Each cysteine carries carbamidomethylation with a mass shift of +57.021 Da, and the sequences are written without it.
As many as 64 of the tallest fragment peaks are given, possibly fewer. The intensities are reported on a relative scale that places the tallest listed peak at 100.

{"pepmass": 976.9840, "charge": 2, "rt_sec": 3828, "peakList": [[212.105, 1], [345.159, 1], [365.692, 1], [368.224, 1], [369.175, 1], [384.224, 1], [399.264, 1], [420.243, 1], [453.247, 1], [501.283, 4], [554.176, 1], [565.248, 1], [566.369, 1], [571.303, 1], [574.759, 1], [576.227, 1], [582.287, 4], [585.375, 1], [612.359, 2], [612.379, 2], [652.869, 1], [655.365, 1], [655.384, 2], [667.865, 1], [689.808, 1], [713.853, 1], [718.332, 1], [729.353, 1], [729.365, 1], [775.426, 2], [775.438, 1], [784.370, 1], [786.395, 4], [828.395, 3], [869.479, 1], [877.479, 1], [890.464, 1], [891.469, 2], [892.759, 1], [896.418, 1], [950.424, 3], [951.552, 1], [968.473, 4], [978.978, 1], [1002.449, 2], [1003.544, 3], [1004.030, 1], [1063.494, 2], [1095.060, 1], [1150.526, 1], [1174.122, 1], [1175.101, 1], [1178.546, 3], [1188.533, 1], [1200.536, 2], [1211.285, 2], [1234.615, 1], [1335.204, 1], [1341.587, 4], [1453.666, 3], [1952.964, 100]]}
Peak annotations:
| m/z | ion |
|---|---|
| 950.424 | y7 |
| 1063.494 | y8 +L |
| 1178.546 | y9 +D |
| 1341.587 | y10 +Y |
| 784.370 | y12++ +LL |
| 612.379 | b6 |
| 775.438 | b7 +Y |
| 890.464 | b8 +D |
| 1003.544 | b9 +L |
| 369.175 | b4-NH3 |
| 968.473 | precursor-NH3++ |
| 1952.964 | precursor |
Proposed sequence: KAADLLYDLGCYFTFR 90%
Error: +1.7 ppm; Intensity explained: 63%; Cleavages seen: 5 of 15; Protein: Phospholipase (D1632_14370, A0A3M7LBD1); Order not shown by the fragments: K1-D4, G10-R16

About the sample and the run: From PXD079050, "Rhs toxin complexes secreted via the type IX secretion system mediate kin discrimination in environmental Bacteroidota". Sample organism: Chryseobacterium nematophagum. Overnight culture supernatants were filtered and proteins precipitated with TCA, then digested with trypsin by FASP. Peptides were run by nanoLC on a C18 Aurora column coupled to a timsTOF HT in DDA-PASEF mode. The sample: material: culture supernatant (secreted proteins); genotype: wild type; time: overnight culture; extract: TCA precipitation. The sample was digested using trypsin. Note that the instrument was timsTOF HT.